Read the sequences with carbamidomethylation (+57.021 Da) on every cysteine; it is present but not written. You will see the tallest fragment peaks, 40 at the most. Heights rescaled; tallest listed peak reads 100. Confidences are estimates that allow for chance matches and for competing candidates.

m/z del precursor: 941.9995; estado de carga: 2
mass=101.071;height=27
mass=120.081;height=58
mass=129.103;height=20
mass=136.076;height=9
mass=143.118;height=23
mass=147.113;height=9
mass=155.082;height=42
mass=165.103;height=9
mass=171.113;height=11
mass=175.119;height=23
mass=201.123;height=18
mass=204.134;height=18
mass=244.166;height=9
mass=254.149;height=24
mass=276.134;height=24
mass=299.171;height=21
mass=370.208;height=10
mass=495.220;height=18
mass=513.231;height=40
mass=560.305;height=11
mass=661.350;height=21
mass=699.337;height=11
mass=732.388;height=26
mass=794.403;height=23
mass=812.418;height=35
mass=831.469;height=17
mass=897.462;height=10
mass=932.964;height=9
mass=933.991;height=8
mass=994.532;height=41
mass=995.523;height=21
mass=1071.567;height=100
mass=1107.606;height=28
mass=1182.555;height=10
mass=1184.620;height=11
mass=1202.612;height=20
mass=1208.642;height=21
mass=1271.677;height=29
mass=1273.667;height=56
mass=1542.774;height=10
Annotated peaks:
| m/z | ion |
|---|---|
| 147.113 | y1 |
| 204.134 | y2 |
| 560.305 | y6 |
| 661.350 | y7 |
| 732.388 | y8 |
| 1071.567 | y11 |
| 1271.677 | y13 |
| 155.082 | b2 |
| 254.149 | b3 |
| 513.231 | b6 |
| 699.337 | b8 |
| 812.418 | b9 |
| 129.103 | y1-H2O |
| 495.220 | b6-H2O |
| 794.403 | b9-H2O |
| 143.118 | int GL-CO |
| 171.113 | int GL |
| 201.123 | int SL |
Assignment: PGVSGDVSLPEIATGGLEGK
Confidence: 90%
Modifications: none | Chemical formula: C81H135N21O30 | Theoretical neutral mass: 1881.9684 Da | Precursor error: +8.5 ppm | Intensity explained: 51% | Source protein: Neuroblast differentiation-associated protein AHNAK (AHNAK, Q09666) | Protein positions: 463-482 | Taxon: Homo sapiens

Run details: Material from Homo sapiens was analysed. Fragment ions were generated by HCD.